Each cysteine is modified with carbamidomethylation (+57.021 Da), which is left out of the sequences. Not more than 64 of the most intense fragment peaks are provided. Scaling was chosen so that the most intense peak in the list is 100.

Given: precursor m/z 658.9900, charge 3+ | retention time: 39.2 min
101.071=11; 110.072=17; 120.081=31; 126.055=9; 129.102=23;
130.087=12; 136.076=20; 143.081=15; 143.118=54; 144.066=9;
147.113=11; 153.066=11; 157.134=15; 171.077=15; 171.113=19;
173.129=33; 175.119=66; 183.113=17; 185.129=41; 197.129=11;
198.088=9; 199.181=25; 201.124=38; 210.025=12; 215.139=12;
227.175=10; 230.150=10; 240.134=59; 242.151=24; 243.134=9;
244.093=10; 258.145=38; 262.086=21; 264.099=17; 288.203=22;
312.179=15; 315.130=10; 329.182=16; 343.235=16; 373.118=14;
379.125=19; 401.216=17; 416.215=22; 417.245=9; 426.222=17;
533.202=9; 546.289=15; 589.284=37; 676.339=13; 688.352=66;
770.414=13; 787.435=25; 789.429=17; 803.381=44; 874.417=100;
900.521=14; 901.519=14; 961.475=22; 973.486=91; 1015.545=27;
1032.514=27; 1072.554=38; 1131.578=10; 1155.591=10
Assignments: 175.119 [y1 +R]; 312.179 [y2 +H]; 426.222 [y3 +N]; 589.284 [y4 +Y]; 688.352 [y5 +V]; 803.381 [y6 +D]; 874.417 [y7 +A]; 973.486 [y8 +V]; 1072.554 [y9 +V]; 201.124 [b2 +LS]; 258.145 [b3 +G]; 1155.591 [y10-CH4SO]; 183.113 [b2-H2O]; 240.134 [b3-H2O]; 173.129 [a2]; 230.150 [a3]; 143.081 [AA internal]; 143.118 [GI-CO internal]; 157.134 [IA-CO internal]; 171.113 [GI internal]; 185.129 [IA internal]; 242.151 [GIA internal]; 244.093 [EN internal]; 262.086 [NM[Oxidation] internal]; 315.130 [AEN internal]; 329.182 [SGIA internal]; 110.072 [immonium H]; 136.076 [immonium Y]
First choice: LSGIAAENM[Oxidation]VVADVYNHR
Assignment confidence: 90%
Mods: oxidation on M9
Elemental formula: C84H135N25O28S
Monoisotopic mass: 1973.9629 Da
Mass error: -7.5 ppm
Backbone bonds with an ion: 11 of 17
Species: Homo sapiens
Neutral mass: 1973.948 Da
Residues whose order the peaks leave open: L1-S2, I4-M9

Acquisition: The sample was sourced from Homo sapiens. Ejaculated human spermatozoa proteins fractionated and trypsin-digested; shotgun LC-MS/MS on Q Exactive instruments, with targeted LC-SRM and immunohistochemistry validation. Recorded for this sample: material: ejaculated spermatozoa. Digestion was done with trypsin. The peptide ions were fragmented by HCD.